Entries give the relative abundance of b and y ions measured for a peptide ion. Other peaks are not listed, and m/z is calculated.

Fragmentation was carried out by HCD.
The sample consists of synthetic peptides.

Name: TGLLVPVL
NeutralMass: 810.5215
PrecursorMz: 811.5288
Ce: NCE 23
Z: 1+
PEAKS
{231.170, 1} <y2+>;
{272.160, 5} <b3+>;
{328.223, 77} <y3+>;
{385.245, 33} <b4+>;
{427.292, 8} <y4+>;
{484.313, 100} <b5+>;
{540.376, 1} <y5+>;
{581.366, 4} <b6+>;
{653.460, 1} <y6+>;
{680.434, 6} <b7+>

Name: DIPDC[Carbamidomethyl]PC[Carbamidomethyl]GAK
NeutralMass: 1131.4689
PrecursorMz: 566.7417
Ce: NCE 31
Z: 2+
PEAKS
{147.113, 5} <y1+>;
{218.150, 1} <y2+>;
{229.118, 5} <b2+>;
{275.171, 3} <y3+>;
{346.646, 2} <y6++>;
{404.160, 1} <y7++>;
{435.202, 3} <y4+>;
{452.686, 100} <y8++>;
{532.255, 21} <y5+>;
{692.285, 25} <y6+>;
{807.312, 26} <y7+>;
{904.365, 42} <y8+>

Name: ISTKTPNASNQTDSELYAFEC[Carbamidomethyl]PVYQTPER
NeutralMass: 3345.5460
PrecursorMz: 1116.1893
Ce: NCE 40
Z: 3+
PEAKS
{175.119, 60} <y1+>;
{201.123, 12} <b2+>;
{401.214, 40} <y3+>;
{502.262, 25} <y4+>;
{531.314, 23} <b5+>;
{630.321, 22} <y5+>;
{793.384, 48} <y6+>;
{892.452, 15} <y7+>;
{989.505, 100} <y8+>;
{1149.536, 49} <y9+>;
{1278.578, 27} <y10+>;
{1425.647, 29} <y11+>;
{1496.684, 23} <y12+>;
{1659.747, 15} <y13+>

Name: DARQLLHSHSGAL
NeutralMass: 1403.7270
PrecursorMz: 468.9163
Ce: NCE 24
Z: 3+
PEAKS
{132.102, 30} <y1+>;
{187.071, 1} <b2+>;
{203.139, 10} <y2+>;
{260.160, 2} <y3+>;
{292.661, 2} <b5++>;
{347.193, 3} <y4+>;
{349.203, 2} <b6++>;
{354.675, 5} <y7++>;
{417.733, 5} <b7++>;
{471.231, 2} <b4+>;
{529.778, 11} <b9++>;
{571.283, 6} <y6+>;
{573.294, 7} <b10++>;
{584.315, 9} <b5+>;
{601.805, 31} <b11++>;
{637.323, 100} <b12++>;
{697.399, 7} <b6+>;
{708.342, 9} <y7+>;
{821.426, 1} <y8+>;
{834.458, 1} <b7+>;
{921.490, 1} <b8+>

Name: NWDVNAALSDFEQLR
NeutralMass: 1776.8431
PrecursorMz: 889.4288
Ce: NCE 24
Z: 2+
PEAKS
{175.119, 12} <y1+>;
{288.203, 5} <y2+>;
{301.130, 59} <b2+>;
{416.156, 59} <b3+>;
{416.262, 10} <y3+>;
{515.225, 30} <b4+>;
{545.304, 10} <y4+>;
{629.268, 10} <b5+>;
{692.373, 14} <y5+>;
{700.305, 29} <b6+>;
{771.342, 17} <b7+>;
{807.400, 23} <y6+>;
{832.407, 4} <y14++>;
{884.426, 9} <b8+>;
{894.432, 90} <y7+>;
{971.458, 3} <b9+>;
{1007.516, 73} <y8+>;
{1078.553, 94} <y9+>;
{1086.485, 2} <b10+>;
{1149.590, 48} <y10+>;
{1263.633, 100} <y11+>;
{1362.701, 28} <y12+>;
{1477.728, 47} <y13+>

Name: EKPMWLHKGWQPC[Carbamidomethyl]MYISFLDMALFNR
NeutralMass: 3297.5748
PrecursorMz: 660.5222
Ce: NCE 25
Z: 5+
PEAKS
{175.119, 8} <y1+>;
{258.145, 4} <b2+>;
{275.161, 11} <y4++>;
{289.162, 14} <y2+>;
{436.230, 93} <y3+>;
{490.255, 6} <y8++>;
{549.314, 100} <y4+>;
{560.271, 9} <b13+++>;
{620.352, 78} <y5+>;
{658.305, 18} <b15+++>;
{696.000, 11} <b16+++>;
{711.361, 11} <b11++>;
{725.011, 16} <b17+++>;
{751.392, 27} <y6+>;
{850.071, 39} <b20+++>;
{866.419, 40} <y7+>;
{979.503, 8} <y8+>;
{986.955, 17} <b15++>;
{1043.497, 23} <b16++>;
{1087.013, 18} <b17++>;
{1160.547, 13} <b18++>;
{1274.602, 10} <b20++>

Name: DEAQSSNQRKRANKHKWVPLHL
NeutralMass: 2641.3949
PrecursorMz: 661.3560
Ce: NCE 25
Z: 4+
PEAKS
{132.102, 6} <y1+>;
{245.077, 25} <b2+>;
{269.161, 44} <y2+>;
{316.114, 6} <b3+>;
{446.774, 36} <y7++>;
{479.298, 34} <y4+>;
{515.303, 22} <y8++>;
{578.366, 8} <y5+>;
{584.295, 9} <b15+++>;
{626.993, 100} <b16+++>;
{689.019, 19} <b17+++>;
{704.740, 5} <y17+++>;
{722.042, 24} <b18+++>;
{733.750, 16} <y18+++>;
{754.393, 5} <b19+++>;
{764.445, 24} <y6+>;
{776.437, 15} <y19+++>;
{792.088, 86} <b20+++>;
{800.116, 33} <y20+++>;
{807.409, 35} <b14++>;
{837.774, 18} <b21+++>;
{875.938, 26} <b15++>

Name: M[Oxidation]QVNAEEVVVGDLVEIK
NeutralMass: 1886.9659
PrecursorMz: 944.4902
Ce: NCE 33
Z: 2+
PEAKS
{147.113, 11} <y1+>;
{260.197, 19} <y2+>;
{276.101, 100} <b2+>;
{375.170, 91} <b3+>;
{389.239, 20} <y3+>;
{488.308, 15} <y4+>;
{489.213, 18} <b4+>;
{560.250, 25} <b5+>;
{601.392, 27} <y5+>;
{689.292, 6} <b6+>;
{716.419, 7} <y6+>;
{773.440, 53} <y7+>;
{818.335, 11} <b7+>;
{872.509, 42} <y8+>;
{917.403, 10} <b8+>;
{971.577, 40} <y9+>;
{1016.472, 5} <b9+>;
{1070.646, 22} <y10+>;
{1199.688, 26} <y11+>;
{1328.731, 27} <y12+>;
{1399.768, 18} <y13+>;
{1513.811, 28} <y14+>;
{1612.879, 15} <y15+>

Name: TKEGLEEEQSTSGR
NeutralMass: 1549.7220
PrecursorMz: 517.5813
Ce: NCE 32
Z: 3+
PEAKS
{175.119, 5} <y1+>;
{210.614, 2} <y4++>;
{230.150, 16} <b2+>;
{232.140, 11} <y2+>;
{318.159, 2} <y6++>;
{319.172, 36} <y3+>;
{329.674, 1} <b6++>;
{359.193, 6} <b3+>;
{394.195, 3} <b7++>;
{416.214, 2} <b4+>;
{420.220, 43} <y4+>;
{458.717, 3} <b8++>;
{507.252, 100} <y5+>;
{522.746, 1} <b9++>;
{529.298, 11} <b5+>;
{566.262, 1} <b10++>;
{635.311, 39} <y6+>;
{658.341, 15} <b6+>;
{725.344, 3} <y13++>;
{764.353, 12} <y7+>;
{787.383, 18} <b7+>;
{893.396, 6} <y8+>;
{916.426, 12} <b8+>;
{1022.439, 1} <y9+>;
{1044.484, 2} <b9+>

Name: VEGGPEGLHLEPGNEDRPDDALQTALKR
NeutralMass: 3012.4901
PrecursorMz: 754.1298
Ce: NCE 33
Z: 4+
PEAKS
{175.119, 31} <y1+>;
{229.118, 55} <b2+>;
{244.171, 5} <y4++>;
{286.140, 8} <b3+>;
{339.201, 3} <y9+++>;
{343.161, 3} <b4+>;
{416.298, 4} <y3+>;
{487.335, 7} <y4+>;
{588.383, 22} <y5+>;
{600.306, 2} <y16+++>;
{632.657, 8} <y17+++>;
{692.389, 17} <y12++>;
{749.902, 14} <y13++>;
{759.052, 20} <y20+++>;
{815.754, 12} <y22+++>;
{871.445, 4} <y15++>;
{876.421, 3} <b9+>;
{891.119, 20} <y24+++>;
{910.126, 11} <y25+++>;
{929.134, 100} <y26+++>;
{948.482, 71} <y17++>;
{972.148, 24} <y27+++>;
{1013.003, 25} <y18++>;
{1015.589, 10} <y9+>;
{1069.545, 22} <y19++>;
{1138.075, 23} <y20++>;
{1223.128, 5} <y22++>

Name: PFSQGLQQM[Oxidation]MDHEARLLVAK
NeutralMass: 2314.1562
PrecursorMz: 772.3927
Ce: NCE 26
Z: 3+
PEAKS
{147.113, 10} <y1+>;
{218.150, 4} <y2+>;
{245.128, 28} <b2+>;
{317.218, 3} <y3+>;
{332.160, 8} <b3+>;
{460.219, 4} <b4+>;
{517.241, 3} <b5+>;
{518.817, 15} <y9++>;
{630.325, 4} <b6+>;
{715.368, 5} <y12++>;
{758.383, 4} <b7+>;
{779.397, 10} <y13++>;
{843.427, 19} <y14++>;
{928.479, 40} <y16++>;
{992.509, 14} <y17++>;
{1036.025, 100} <y18++>;
{1049.514, 8} <b18++>;
{1085.033, 3} <b19++>;
{1109.559, 20} <y19++>